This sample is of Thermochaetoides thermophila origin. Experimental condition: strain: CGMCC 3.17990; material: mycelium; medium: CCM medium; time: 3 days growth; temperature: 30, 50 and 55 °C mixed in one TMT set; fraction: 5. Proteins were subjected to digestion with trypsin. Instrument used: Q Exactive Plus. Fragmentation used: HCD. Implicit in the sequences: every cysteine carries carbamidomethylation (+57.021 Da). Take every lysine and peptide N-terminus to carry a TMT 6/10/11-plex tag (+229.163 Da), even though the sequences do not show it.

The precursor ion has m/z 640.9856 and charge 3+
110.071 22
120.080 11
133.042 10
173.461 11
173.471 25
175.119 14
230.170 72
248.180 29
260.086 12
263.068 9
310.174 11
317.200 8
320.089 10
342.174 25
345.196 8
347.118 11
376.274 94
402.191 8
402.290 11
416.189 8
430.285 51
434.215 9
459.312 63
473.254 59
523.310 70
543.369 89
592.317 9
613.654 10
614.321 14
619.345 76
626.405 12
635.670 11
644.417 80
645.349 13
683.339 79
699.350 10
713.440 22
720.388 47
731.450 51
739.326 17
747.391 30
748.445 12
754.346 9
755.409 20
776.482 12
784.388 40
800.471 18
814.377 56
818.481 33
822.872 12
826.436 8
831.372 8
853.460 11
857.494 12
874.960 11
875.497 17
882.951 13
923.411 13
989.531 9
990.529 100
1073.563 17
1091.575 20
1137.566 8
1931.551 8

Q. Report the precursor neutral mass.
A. 1919.935 Da, from (m/z − 1.00728) × 3.

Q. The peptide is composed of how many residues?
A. The peptide has 13 residues.

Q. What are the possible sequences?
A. SIITSSGDM[+15.9949]TCM[+15.9949]K
Posterior probability: 99%
Other contenders: none found

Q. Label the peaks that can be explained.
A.
133.042: imm(C(cam))
230.170: whole tag
260.086: internal SGD
263.068: internal DM[+15.9949]
310.174: y3-64(2+)
317.200: b1
320.089: internal GDM[+15.9949]
342.174: y3(2+)
347.118: internal SSGD
376.274: y1
402.290: a2
430.285: b2
459.312: y2-64
523.310: y2
543.369: b3
619.345: y3-64
626.405: b4-18
644.417: b4
683.339: y3
713.440: b5-18
720.388: y4-64
731.450: b5
784.388: y4
800.471: b6-18
818.481: b6
857.494: b7-18
875.497: b7
990.529: b8
1073.563: b9-64
1137.566: b9

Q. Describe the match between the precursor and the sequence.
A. The theoretical m/z is 640.9875, which gives an error of -3.0 ppm.

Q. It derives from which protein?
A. G protein beta subunit-like protein (CTHT_0026600, G0S6L1, Chaetomium thermophilum), residues 173 to 185.